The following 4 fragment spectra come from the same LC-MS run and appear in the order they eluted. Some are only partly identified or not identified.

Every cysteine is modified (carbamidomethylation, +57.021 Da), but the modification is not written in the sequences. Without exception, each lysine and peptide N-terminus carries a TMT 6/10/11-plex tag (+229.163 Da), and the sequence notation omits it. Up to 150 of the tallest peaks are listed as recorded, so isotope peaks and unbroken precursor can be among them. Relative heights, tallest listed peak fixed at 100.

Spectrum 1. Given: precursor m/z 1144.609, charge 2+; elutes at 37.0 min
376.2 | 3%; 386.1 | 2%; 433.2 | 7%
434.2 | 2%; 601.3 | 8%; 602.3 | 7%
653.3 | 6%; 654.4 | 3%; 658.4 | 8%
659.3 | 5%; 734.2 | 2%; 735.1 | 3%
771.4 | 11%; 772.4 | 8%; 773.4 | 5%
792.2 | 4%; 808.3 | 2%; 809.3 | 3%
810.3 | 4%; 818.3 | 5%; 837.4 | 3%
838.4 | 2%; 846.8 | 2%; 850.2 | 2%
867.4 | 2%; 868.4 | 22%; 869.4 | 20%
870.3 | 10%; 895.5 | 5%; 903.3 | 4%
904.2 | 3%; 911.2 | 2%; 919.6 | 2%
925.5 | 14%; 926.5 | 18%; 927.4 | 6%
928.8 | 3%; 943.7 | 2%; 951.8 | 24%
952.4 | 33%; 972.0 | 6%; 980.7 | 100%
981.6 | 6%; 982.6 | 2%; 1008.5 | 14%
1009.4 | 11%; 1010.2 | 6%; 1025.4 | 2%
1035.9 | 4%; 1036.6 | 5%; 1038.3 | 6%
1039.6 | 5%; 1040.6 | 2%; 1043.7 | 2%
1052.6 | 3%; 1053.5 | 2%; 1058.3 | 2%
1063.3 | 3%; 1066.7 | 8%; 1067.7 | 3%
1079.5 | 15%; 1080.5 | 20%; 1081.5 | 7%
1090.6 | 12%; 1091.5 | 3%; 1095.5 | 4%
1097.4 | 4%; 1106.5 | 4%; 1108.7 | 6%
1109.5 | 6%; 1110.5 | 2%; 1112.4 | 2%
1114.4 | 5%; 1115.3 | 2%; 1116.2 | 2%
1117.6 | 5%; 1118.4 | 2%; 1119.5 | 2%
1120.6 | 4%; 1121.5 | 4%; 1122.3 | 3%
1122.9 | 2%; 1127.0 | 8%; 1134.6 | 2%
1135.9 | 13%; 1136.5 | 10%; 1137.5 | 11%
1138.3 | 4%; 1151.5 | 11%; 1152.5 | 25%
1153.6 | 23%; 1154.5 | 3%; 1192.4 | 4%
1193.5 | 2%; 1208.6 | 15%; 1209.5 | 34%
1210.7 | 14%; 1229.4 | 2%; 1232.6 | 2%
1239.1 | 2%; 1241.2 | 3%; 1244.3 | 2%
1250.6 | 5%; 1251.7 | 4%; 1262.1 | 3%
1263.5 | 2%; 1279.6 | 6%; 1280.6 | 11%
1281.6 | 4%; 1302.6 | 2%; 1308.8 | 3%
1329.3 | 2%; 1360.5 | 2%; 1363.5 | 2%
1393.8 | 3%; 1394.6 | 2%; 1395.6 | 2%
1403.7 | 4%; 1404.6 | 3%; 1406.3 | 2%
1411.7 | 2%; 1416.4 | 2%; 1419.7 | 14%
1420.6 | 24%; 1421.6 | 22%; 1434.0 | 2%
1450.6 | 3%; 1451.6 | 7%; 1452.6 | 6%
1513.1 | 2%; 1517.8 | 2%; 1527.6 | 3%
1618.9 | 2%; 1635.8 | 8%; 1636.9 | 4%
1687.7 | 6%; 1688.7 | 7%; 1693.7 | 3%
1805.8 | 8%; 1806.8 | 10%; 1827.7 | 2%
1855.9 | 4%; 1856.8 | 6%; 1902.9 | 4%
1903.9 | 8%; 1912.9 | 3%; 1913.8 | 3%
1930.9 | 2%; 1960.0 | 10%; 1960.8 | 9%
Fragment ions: 376.2: y1 +K | 433.2: y2 +G | 601.3: y4 +PA | 658.4: y5 +G | 771.4: y6 +P[Oxidation] | 868.4: y7 +P | 925.5: y8 +G | 1279.6: y12 | 1153.6: b11 | 1250.6: b12 +P | 1420.6: b14 +P[Oxidation]G | 1517.8: b15 +P | 1687.7: b17 +P[Oxidation]G | 1855.9: b19 +PA | 1912.9: b20 +G | 1079.5: b10-NH3 | 1232.6: b12-H2O | 434.2: y2 13C | 1154.5: b11 13C | 1251.7: b12 13C | 1421.6: b14 13C | 1688.7: b17 13C | 1913.8: b20 13C
Candidates:
- TGPP[Oxidation]GPSGISGPP[Oxidation]GPP[Oxidation]GPAGK (prob. 0.35)
- other (prob. 0.65)

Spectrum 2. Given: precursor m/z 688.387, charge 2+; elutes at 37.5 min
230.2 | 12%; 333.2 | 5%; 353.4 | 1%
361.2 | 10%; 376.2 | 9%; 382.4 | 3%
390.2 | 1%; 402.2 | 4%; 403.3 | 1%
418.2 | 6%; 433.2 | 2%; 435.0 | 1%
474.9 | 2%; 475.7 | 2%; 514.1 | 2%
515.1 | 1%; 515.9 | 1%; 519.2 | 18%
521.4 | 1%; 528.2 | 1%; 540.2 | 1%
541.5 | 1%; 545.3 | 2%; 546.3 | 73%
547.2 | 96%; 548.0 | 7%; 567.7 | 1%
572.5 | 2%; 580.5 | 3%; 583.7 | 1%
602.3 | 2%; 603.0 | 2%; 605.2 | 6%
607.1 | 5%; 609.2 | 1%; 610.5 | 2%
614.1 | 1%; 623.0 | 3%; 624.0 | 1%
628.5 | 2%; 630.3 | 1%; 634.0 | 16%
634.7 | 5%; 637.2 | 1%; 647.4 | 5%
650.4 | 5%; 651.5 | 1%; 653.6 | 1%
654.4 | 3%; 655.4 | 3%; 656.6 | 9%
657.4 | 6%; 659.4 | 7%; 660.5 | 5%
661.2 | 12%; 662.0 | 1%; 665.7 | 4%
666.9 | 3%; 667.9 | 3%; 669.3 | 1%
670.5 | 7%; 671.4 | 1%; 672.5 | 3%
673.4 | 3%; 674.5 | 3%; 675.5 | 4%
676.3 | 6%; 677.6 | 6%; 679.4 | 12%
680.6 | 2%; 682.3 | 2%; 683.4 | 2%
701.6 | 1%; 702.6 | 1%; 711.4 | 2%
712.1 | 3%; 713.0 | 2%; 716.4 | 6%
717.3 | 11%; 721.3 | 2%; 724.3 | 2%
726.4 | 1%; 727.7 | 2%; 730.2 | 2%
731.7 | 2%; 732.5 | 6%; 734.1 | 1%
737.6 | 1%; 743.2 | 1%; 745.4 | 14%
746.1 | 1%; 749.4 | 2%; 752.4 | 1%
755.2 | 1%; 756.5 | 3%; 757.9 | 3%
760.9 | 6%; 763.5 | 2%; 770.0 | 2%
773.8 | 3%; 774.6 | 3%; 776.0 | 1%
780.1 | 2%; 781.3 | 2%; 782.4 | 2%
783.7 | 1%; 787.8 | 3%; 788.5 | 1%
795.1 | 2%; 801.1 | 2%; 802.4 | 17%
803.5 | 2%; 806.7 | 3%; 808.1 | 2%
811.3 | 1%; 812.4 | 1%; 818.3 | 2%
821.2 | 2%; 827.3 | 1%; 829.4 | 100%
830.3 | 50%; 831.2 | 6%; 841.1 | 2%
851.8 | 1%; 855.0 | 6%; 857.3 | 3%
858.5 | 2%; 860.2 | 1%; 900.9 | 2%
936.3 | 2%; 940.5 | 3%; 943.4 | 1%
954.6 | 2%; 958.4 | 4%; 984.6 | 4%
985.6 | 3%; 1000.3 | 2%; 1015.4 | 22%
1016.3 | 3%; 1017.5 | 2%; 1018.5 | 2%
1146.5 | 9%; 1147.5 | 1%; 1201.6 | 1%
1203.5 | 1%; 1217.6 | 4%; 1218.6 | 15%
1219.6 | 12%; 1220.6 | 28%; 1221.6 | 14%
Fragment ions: 376.2: y1 +K | 546.3: y3 +VA | 829.4: y6 +EPG | 958.4: y7 +Q[Deamidated] | 1015.4: y8 +G | 361.2: b1 +M | 418.2: b2 +G | 547.2: b3 +Q[Deamidated] | 676.3: b4 +E | 940.5: y7-H2O | 333.2: a1 | 519.2: a3 | 745.4: a5 | 802.4: a6 | 679.4: parent-H2O²⁺ | 548.0: b3 13C | 1016.3: y8 13C
Candidates:
- MGQ[Deamidated]EPGVAK (prob. 0.98)

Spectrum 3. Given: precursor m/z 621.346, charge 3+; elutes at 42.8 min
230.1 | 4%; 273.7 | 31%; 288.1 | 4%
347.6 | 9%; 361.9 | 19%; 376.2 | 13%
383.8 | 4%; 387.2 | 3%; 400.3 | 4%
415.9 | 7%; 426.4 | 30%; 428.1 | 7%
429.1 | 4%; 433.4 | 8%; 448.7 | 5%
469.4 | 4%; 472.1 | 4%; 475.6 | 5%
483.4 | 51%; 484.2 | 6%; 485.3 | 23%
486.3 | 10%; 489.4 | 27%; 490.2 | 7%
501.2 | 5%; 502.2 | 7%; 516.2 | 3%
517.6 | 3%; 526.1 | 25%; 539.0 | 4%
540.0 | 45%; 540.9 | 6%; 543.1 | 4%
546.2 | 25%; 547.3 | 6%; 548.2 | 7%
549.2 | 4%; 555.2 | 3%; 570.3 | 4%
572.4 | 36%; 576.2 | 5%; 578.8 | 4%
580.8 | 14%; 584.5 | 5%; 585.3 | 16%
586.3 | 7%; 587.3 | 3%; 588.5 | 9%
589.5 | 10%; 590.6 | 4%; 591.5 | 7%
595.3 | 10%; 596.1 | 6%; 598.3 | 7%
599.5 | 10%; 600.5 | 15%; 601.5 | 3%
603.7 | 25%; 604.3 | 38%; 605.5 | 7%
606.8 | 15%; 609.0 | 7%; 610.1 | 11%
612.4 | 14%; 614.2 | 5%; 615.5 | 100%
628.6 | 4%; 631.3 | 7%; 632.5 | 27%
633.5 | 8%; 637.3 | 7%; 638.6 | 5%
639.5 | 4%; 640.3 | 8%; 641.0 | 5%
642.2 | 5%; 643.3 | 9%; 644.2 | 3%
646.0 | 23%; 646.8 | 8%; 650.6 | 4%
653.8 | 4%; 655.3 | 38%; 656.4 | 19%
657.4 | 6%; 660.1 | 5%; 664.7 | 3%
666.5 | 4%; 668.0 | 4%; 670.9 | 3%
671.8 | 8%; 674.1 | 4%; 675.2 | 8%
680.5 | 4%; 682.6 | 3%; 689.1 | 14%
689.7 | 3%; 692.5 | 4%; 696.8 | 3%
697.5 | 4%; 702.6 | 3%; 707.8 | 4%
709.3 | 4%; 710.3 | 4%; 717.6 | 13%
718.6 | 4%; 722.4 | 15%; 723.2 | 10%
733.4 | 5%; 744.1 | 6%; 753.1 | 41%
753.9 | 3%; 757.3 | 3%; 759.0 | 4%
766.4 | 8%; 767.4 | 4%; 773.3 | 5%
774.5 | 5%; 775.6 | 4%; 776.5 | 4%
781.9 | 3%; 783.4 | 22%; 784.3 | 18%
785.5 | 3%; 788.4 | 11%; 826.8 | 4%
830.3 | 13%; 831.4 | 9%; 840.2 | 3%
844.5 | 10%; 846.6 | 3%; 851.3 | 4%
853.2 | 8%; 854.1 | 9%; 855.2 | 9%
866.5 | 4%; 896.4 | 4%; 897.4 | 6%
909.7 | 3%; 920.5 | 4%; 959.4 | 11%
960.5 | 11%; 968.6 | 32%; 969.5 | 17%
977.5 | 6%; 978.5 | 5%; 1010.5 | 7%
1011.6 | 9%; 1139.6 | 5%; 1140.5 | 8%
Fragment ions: 485.3: y5 | 598.3: y6 +L | 655.3: y7 +G | 783.4: y8 +Q | 896.4: y9 +L | 1010.5: y10 +N | 1139.6: y11 +E | 585.3: b3 +QNL | 722.4: b4 +H | 361.9: b4²⁺ | 483.4: b6²⁺ +EN | 540.0: b7²⁺ +L | 603.7: b8²⁺ +Q | 632.5: b9²⁺ +G | 689.1: b10²⁺ +L | 717.6: b11²⁺ +G | 426.4: b5²⁺ or y12³⁺ | 766.4: b12²⁺ or y8-NH3 | 486.3: y5 13C | 586.3: b3 13C | 656.4: y7 13C
Candidates:
- QNLHENLQGLGPGVR with an M+1 precursor (prob. 0.75)
- QNLHENLQ[Deamidated]GLGPGVR (prob. 0.10)
- other (prob. 0.15)
The 1 Da shift has two readings: isotope or deamidation.

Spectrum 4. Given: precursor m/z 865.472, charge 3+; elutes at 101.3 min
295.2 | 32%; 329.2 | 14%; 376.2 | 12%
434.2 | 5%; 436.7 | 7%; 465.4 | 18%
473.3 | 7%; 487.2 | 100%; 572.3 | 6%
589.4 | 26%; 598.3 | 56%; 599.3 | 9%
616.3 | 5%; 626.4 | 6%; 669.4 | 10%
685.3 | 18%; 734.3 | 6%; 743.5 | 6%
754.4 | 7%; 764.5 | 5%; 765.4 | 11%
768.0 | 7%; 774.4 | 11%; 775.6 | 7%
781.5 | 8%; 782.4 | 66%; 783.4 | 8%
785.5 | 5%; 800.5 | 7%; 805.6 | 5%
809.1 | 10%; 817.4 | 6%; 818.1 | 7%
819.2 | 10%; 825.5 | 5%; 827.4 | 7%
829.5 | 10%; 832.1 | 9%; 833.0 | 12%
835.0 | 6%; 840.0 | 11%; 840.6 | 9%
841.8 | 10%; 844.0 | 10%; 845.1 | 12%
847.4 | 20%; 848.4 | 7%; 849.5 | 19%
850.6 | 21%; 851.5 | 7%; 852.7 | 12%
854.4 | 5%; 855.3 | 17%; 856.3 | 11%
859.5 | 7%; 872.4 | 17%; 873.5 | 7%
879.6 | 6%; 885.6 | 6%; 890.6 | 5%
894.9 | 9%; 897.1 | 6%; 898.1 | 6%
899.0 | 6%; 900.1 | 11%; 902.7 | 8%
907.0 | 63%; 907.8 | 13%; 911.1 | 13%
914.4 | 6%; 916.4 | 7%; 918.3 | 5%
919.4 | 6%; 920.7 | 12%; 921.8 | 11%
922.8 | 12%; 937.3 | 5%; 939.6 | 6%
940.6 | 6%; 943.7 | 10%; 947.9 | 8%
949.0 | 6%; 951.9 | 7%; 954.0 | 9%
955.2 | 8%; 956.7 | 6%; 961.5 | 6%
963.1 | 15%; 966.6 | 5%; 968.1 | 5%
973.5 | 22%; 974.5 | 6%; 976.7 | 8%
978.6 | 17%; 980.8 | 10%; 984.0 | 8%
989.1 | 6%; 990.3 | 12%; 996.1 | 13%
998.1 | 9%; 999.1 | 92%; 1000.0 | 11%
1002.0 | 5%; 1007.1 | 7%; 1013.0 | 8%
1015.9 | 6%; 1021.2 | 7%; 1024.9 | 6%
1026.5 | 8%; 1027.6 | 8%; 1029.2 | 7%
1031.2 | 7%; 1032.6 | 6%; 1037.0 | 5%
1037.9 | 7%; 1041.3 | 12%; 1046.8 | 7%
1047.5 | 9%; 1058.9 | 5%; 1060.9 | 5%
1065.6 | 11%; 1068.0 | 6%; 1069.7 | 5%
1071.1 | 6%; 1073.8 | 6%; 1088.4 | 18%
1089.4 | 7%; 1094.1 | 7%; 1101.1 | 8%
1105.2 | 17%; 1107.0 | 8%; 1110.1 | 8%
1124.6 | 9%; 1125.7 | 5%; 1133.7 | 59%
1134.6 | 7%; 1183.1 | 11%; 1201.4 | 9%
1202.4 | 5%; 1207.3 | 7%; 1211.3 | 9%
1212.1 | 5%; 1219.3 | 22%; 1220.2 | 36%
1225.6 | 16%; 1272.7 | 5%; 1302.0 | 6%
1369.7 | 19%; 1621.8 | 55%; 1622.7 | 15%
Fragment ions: 376.2: y1 +K | 589.4: y3 +GR | 295.2: y3²⁺ | 872.4: y6 +PAD | 973.5: y7 +T | 487.2: y7²⁺ | 1088.4: y8 +N[Deamidated] | 1272.7: y10 +AL | 1369.7: y11 +P | 685.3: y11²⁺ | 765.4: y12²⁺ +C | 809.1: y13²⁺ +S | 907.0: y15²⁺ +PV | 999.1: y17²⁺ +AL | 1105.2: y19²⁺ +PD | 1133.7: y20²⁺ +G | 329.2: b1 +V | 598.3: b4 +GPD | 669.4: b5 +A | 782.4: b6 +L | 879.6: b7 +P | 978.6: b8 +V | 1065.6: b9 +S | 1225.6: b10 +C | 1621.8: b14 | 1110.1: b20²⁺ | 849.5: y14-H2O²⁺ | 1124.6: y20-H2O²⁺ | 1101.1: b20-H2O²⁺ | 1047.5: b9-H2O or y18-H2O²⁺ | 599.3: b4 13C | 783.4: b6 13C | 873.5: y6 13C | 974.5: y7 13C | 1089.4: y8 13C | 1622.7: b14 13C
Candidates:
- VGPDALPVSCPALN[Deamidated]TPADGRK (prob. 0.99)

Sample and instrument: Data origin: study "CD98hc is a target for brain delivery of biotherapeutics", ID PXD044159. Derived from Homo sapiens. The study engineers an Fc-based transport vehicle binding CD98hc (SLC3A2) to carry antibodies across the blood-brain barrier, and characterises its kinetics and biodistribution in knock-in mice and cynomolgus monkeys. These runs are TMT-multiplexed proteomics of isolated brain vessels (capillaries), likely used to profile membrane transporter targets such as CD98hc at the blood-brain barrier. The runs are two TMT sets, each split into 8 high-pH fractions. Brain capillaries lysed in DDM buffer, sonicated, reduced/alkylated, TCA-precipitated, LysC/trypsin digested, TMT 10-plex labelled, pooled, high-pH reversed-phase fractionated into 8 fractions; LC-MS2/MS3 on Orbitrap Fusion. Digested with trypsin. MS2 spectra: CID, acquired on Orbitrap Fusion. Expect fragment mass errors of up to 0.5 m/z.